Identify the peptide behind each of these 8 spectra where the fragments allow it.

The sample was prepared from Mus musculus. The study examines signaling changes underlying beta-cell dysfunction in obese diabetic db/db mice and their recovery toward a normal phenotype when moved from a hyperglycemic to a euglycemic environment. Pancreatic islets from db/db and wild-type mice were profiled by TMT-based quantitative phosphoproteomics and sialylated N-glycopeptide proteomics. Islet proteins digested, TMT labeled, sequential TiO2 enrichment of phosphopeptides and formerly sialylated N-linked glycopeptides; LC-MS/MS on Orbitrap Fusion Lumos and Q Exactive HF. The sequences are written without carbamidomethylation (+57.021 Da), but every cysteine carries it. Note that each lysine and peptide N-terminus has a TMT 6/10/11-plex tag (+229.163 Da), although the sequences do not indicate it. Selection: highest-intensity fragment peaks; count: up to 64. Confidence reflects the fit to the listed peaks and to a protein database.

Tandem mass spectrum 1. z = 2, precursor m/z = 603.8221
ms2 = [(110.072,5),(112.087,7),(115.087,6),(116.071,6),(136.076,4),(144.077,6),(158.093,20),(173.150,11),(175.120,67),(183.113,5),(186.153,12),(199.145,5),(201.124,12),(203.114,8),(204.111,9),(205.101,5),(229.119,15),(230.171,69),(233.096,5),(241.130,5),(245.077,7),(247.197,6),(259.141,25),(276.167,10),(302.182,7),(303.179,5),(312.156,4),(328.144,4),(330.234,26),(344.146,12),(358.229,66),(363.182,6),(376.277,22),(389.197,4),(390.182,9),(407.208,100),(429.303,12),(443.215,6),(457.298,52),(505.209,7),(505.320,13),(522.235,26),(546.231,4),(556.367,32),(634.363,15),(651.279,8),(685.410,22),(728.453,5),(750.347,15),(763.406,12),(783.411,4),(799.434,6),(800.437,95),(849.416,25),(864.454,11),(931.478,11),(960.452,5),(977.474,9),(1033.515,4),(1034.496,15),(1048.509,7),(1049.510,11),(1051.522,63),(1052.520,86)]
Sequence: QVVEN(deam)MTR
Confidence in the match: very high
Species: Mus musculus
Measured neutral mass: 1205.630 Da
Ions assigned:
- imm. R-NH3, 112.087
- y1-NH3+, 158.093
- y1+, 175.120
- int VV, 199.145
- int VE-CO, 201.124
- int MT-CO, 205.101
- int VE, 229.119
- whole tag, 230.171
- int MT, 233.096
- int EN(deam), 245.077
- y2-NH3+, 259.141
- y2+, 276.167
- a1+, 330.234
- int VEN(deam), 344.146
- b1+, 358.229
- y3-H2O+, 389.197
- y3-NH3+, 390.182
- y3+, 407.208
- a2+, 429.303
- int VVEN(deam), 443.215
- b2+, 457.298
- y4-NH3+, 505.209
- y4+, 522.235
- b3+, 556.367
- y5+, 651.279
- b4+, 685.410
- y6+, 750.347
- b5-NH3+, 783.411
- b5+, 800.437
- y7+, 849.416
- b6+, 931.478

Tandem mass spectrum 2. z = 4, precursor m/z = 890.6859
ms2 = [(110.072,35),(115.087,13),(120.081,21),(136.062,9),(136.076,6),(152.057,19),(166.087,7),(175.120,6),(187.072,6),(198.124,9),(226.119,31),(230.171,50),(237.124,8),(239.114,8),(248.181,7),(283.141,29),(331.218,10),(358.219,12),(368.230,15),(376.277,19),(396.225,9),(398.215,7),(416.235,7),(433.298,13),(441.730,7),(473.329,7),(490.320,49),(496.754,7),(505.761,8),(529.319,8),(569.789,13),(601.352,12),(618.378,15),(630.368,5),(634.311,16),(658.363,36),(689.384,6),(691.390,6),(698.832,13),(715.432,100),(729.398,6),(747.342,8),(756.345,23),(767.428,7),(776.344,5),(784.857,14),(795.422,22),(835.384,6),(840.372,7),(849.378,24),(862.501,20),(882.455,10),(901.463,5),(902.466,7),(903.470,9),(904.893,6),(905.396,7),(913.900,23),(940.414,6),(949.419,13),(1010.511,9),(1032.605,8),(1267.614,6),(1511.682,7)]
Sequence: GELEHSQQEEDGEEAM(ox)VGTPQGLFPQGGK at M+1
Confidence in the match: very high
Species: Mus musculus
Measured neutral mass: 3558.714 Da (M+1 peak)
Ions assigned:
- imm. H, 110.072
- imm. F, 120.081
- int GE, 187.072
- int PQ-CO, 198.124
- int PQ, 226.119
- whole tag, 230.171
- int PQG, 283.141
- y5++, 358.219
- y1+, 376.277
- int PQGL, 396.225
- b5++, 398.215
- b2+, 416.235
- y2+, 433.298
- b6++, 441.730
- y3+, 490.320
- b7-H2O++, 496.754
- b7++, 505.761
- b3+, 529.319
- b8++, 569.789
- y4-NH3+, 601.352
- y4+, 618.378
- a4+, 630.368
- b9++, 634.311
- b4+, 658.363
- b10++, 698.832
- y5+, 715.432
- b11-H2O++, 747.342
- b11++, 756.345
- a5+, 767.428
- b12-NH3++, 776.344
- b12++, 784.857
- b5+, 795.422
- b13-H2O++, 840.372
- b13++, 849.378
- y6+, 862.501
- b6+, 882.455
- b14-H2O++, 904.893
- b14-H2O++ isotope, 905.396
- b14++, 913.900
- b15-H2O++, 940.414
- b15++, 949.419
- b7+, 1010.511
- y8+, 1032.605
- b9+, 1267.614
- b11+, 1511.682

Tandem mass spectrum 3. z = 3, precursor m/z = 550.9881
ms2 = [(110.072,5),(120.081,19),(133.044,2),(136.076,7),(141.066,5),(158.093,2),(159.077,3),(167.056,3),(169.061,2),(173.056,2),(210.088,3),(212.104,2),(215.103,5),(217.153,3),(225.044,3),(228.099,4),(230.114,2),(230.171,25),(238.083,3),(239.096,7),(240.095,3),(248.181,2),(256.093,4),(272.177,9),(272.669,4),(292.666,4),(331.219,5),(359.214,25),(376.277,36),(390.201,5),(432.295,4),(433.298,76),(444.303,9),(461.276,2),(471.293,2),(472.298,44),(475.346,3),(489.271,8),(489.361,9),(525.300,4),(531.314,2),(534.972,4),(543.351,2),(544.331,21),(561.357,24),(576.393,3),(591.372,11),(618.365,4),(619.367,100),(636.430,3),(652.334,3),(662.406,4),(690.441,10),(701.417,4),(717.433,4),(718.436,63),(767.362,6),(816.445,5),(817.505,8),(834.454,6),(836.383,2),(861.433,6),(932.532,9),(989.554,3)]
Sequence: EIFVVN(deam)GTQGK
Confidence in the match: very high
Species: Mus musculus
Measured neutral mass: 1649.942 Da
Ions assigned:
- imm. F, 120.081
- int GT-H2O, 141.066
- int GT, 159.077
- int N(deam)G, 173.056
- int TQ-H2O, 212.104
- int VN(deam), 215.103
- y2++, 217.153
- int TQ, 230.114
- whole tag, 230.171
- y3-NH3++, 272.669
- a1+, 331.219
- b1+, 359.214
- y1+, 376.277
- y2+, 433.298
- a2+, 444.303
- b2+, 472.298
- y3-H2O+, 543.351
- y3-NH3+, 544.331
- y3+, 561.357
- a3+, 591.372
- b3+, 619.367
- y4+, 662.406
- a4+, 690.441
- y5-H2O+, 701.417
- b4+, 718.436
- y6-H2O+, 816.445
- b5+, 817.505
- y6+, 834.454
- b6+, 932.532
- b7+, 989.554

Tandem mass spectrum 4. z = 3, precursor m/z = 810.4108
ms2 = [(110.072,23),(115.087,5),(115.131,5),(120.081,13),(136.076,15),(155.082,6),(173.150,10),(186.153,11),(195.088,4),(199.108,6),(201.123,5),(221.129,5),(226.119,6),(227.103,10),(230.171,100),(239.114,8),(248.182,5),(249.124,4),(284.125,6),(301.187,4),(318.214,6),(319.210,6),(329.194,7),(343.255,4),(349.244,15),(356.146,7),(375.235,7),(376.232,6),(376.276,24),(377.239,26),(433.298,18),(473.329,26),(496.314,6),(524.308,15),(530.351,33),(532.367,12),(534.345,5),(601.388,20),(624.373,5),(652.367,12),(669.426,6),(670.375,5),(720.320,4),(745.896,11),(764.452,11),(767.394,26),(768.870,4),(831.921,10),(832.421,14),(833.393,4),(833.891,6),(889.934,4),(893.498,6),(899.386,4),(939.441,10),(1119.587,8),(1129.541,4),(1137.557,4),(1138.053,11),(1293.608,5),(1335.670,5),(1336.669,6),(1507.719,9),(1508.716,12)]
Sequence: FFQN(deam)GN(deam)RTNPEEYAGPK
Confidence in the match: high
Species: Mus musculus
Measured neutral mass: 2428.211 Da
Ions assigned:
- imm. F, 120.081
- imm. Y, 136.076
- int GP, 155.082
- int PE-CO, 199.108
- int AGP, 226.119
- int PE, 227.103
- whole tag, 230.171
- a1+, 349.244
- int PEE, 356.146
- y1+, 376.276
- b1+, 377.239
- y2+, 473.329
- a2+, 496.314
- b2+, 524.308
- y3+, 530.351
- y4+, 601.388
- a3+, 624.373
- b3+, 652.367
- y11++, 745.896
- y5+, 764.452
- b4+, 767.394
- b11++, 768.870
- y13++, 831.921
- y13++ isotope, 832.421
- b12++, 833.393
- b12++ isotope, 833.891
- y6+, 893.498
- b6+, 939.441
- y8+, 1119.587
- b9-NH3+, 1293.608

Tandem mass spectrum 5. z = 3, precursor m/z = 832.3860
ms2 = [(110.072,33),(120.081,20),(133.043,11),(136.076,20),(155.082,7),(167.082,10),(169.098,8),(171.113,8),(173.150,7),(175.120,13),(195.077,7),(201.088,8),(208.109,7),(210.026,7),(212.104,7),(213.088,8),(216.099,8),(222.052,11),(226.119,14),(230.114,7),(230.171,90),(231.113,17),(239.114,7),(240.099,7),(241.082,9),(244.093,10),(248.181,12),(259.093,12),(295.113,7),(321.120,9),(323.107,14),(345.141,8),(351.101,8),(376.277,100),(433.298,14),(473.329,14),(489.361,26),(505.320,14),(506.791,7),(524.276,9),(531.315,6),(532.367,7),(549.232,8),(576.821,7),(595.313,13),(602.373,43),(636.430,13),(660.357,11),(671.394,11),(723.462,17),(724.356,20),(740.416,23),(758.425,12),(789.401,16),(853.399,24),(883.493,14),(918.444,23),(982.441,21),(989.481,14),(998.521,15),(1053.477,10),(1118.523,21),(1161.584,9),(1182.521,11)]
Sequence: M(ox)FAEEEAELTQDSS(ph)PEK
Confidence in the match: high
Other possibilities: M(ox)FAEEEAELTQDS(ph)SPEK - very low
Positional isomers that this scan does not fully resolve.
Species: Mus musculus
Measured neutral mass: 2494.136 Da
Ions assigned, taking the likeliest candidate:
- imm. F, 120.081
- whole tag, 230.171
- int TQD, 345.141
- y1+, 376.277
- y2+, 505.320
- b2+, 524.276
- b3-CH4SO+, 531.315
- b3+, 595.313
- y3+, 602.373
- b4-CH4SO+, 660.357
- y4-H3PO4+, 671.394
- b4+, 724.356
- y5-H3PO4+, 758.425
- b5-CH4SO+, 789.401
- b5+, 853.399
- b6-CH4SO+, 918.444
- b6+, 982.441
- b7-CH4SO+, 989.481
- b7+, 1053.477
- b8-CH4SO+, 1118.523
- b8+, 1182.521

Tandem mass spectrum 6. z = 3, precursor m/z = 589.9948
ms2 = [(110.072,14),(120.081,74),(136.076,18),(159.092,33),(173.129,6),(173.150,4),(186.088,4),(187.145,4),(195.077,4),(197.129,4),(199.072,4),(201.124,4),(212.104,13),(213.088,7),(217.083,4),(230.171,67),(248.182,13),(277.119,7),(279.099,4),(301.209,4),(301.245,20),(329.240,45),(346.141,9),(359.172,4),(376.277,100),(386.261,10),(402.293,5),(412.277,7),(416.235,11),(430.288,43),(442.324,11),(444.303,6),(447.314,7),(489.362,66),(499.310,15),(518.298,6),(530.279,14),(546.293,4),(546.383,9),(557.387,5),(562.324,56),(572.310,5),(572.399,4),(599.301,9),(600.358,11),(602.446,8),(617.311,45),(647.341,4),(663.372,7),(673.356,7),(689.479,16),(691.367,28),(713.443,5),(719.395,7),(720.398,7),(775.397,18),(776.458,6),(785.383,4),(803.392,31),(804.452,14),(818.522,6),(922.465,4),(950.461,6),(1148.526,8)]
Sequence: AN(deam)NSWFQ(deam)SILK
Confidence in the match: high
Species: Mus musculus
Measured neutral mass: 1766.963 Da
Ions assigned:
- imm. F, 120.081
- imm. W, 159.092
- int SI-CO, 173.129
- int Q(deam)S-H2O, 199.072
- int SI, 201.124
- int Q(deam)S, 217.083
- whole tag, 230.171
- int FQ(deam), 277.119
- b1+, 301.209
- y1+, 376.277
- b2+, 416.235
- y2+, 489.362
- b3+, 530.279
- b4-H2O+, 599.301
- y3+, 602.446
- b4+, 617.311
- y4+, 689.479
- a5+, 775.397
- b5-H2O+, 785.383
- b5+, 803.392
- y5+, 818.522
- a6+, 922.465
- b6+, 950.461
- b8-H2O+, 1148.526

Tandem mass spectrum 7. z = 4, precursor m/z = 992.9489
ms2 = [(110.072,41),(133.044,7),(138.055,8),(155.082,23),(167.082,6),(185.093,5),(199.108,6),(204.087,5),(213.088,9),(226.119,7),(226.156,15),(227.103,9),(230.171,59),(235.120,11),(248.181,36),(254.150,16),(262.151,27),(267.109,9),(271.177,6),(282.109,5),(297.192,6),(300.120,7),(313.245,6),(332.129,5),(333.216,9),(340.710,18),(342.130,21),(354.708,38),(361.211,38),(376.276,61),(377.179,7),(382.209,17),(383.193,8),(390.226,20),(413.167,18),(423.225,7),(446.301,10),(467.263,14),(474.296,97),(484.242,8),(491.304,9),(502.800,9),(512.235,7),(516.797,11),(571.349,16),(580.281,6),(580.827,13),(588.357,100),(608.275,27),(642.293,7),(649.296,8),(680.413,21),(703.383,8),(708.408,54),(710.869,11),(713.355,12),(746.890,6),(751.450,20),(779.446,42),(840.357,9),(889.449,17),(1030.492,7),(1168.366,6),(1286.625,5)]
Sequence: unassigned
Measured neutral mass: 3967.766 Da

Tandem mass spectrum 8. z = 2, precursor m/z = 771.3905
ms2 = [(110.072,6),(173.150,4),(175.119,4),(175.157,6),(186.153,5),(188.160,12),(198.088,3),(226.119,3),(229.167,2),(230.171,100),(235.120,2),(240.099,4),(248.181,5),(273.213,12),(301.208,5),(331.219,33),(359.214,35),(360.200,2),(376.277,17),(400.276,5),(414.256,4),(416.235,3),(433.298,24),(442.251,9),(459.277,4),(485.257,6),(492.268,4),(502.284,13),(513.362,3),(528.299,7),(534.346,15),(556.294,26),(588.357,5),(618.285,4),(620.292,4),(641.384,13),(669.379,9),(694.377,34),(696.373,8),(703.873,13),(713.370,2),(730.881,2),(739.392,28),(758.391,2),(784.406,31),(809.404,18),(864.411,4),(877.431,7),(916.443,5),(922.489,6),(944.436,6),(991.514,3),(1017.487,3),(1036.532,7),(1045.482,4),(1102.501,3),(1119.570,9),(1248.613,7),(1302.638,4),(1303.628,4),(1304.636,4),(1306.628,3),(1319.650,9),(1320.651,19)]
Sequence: EM(ox)NIN(deam)CTGK
Confidence in the match: very high
Species: Mus musculus
Measured neutral mass: 1540.766 Da
Ions assigned:
- whole tag, 230.171
- a1+, 331.219
- b1+, 359.214
- y1+, 376.277
- y2+, 433.298
- b2-CH4SO+, 442.251
- y3+, 534.346
- b3-CH4SO+, 556.294
- b3+, 620.292
- b4-CH4SO+, 669.379
- y4+, 694.377
- precursor-CH4SO++, 739.392
- b5-CH4SO+, 784.406
- y5+, 809.404
- y6+, 922.489
- b6-CH4SO+, 944.436
- y7+, 1036.532
- b7-CH4SO+, 1045.482
- b8-CH4SO+, 1102.501
- y8-CH4SO+, 1119.570